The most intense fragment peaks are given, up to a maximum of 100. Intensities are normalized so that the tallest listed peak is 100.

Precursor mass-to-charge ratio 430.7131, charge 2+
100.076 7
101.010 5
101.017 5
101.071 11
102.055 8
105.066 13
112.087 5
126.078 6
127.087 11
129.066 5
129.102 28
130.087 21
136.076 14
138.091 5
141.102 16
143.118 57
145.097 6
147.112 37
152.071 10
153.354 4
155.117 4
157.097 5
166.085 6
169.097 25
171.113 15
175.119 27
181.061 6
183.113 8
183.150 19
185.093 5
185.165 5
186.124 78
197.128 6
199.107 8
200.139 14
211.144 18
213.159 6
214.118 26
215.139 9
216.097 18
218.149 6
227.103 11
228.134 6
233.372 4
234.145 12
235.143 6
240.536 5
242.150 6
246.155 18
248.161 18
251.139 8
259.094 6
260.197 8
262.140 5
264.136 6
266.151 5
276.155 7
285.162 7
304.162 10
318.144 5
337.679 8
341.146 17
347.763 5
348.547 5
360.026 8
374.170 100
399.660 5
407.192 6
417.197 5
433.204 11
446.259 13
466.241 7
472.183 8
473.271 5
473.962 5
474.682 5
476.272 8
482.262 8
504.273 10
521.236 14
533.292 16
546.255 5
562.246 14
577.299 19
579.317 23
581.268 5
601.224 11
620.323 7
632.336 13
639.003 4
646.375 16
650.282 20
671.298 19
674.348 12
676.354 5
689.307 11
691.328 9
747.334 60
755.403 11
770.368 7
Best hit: IPENMEK [0.99]
Mods: none; Precursor mass error: +0.8 ppm; Share of listed intensity explained: 29%; Bonds covered: 6 of 6; From protein: ThiC-associated domain-containing protein (AXG93_1278s1140, A0A176WS42); Residues: 433-439; Precursor neutral mass: 859.412 Da; Order taken from the database: none
Fragment annotation: 102.055 -> immonium E, 129.102 -> y1-H2O, 130.087 -> y1-NH3, 147.112 -> y1, 183.150 -> a2, 211.144 -> b2, 276.155 -> y2, 341.146 -> PEN internal, 374.170 -> y6 2+, 407.192 -> y3, 472.183 -> PENM internal, 521.236 -> y4, 601.224 -> PENME internal, 650.282 -> y5, 747.334 -> y6

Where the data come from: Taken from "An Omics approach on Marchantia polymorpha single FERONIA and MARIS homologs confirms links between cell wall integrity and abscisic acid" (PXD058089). The biological source of the sample is Marchantia polymorpha. Thalli with rhizoids ground, urea/DTT extraction, chloroform-methanol precipitation, trypsin digest; pooled library SCX StageTip fractionation; EASY-nLC 1200 C18 nanoLC, Q Exactive Plus, data-dependent Top15 HCD. Sample conditions: run type: fraction series; material: thallus with rhizoids; pooled conditions: Tak-1, Tak-2, Mpfer-1, Mpmri-1; extract: strong cation exchange fractionation; fraction: SCX fraction 5. The proteins had been digested by trypsin. Acquisition details: instrument Q Exactive Plus, fragmentation HCD.